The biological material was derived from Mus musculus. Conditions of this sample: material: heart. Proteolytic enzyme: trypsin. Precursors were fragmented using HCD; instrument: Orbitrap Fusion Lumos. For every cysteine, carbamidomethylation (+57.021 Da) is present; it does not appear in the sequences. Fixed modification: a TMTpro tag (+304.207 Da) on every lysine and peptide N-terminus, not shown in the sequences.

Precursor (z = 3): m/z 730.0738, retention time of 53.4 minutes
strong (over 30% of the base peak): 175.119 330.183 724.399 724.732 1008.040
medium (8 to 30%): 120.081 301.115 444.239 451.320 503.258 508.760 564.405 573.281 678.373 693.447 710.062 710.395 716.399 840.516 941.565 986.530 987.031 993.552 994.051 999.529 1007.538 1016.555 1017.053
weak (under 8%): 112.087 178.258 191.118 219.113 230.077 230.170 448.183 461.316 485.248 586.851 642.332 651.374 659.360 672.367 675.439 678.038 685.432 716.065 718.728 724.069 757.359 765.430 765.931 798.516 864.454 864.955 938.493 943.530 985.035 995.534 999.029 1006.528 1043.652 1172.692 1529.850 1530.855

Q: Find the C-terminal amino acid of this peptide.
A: R (arginine).

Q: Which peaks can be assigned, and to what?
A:
112.087  Imm-R-NH3
175.119  y1
330.183  y5^2
444.239  y7^2
461.316  b1
485.248  y4-H2O
503.258  y4
508.760  y8^2
573.281  y9^2
586.851  b7^2
642.332  y5-NH3
651.374  b8^2
659.360  y5
685.432  b3-NH3
724.069  precursor-H2O^3
724.399  precursor-NH3^3
724.732  precursor-NH3^3 iso1
757.359  y6-NH3
765.430  b10^2
798.516  b4-NH3
864.454  y14^2
864.955  y14^2 iso1
999.029  b14-NH3^2
999.529  b14-NH3^2 iso1
1043.652  b6
1172.692  b7
1529.850  b10
1530.855  b10 iso1

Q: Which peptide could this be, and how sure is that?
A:
1. RIQLVEEELDRAQER (very high)

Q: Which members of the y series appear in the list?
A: y1, y4, y5, y7, y8, y9 and y14.

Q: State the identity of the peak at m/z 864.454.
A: Assignment for m/z 864.454: y14^2, i.e. the last 14 residues (IQLVEEELDRAQER), charge 2+.

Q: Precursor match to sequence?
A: The calculated m/z comes out at 730.0717, for an error of +2.9 ppm.

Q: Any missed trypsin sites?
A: Missed cleavages: 2; C-terminal to R1 and R11.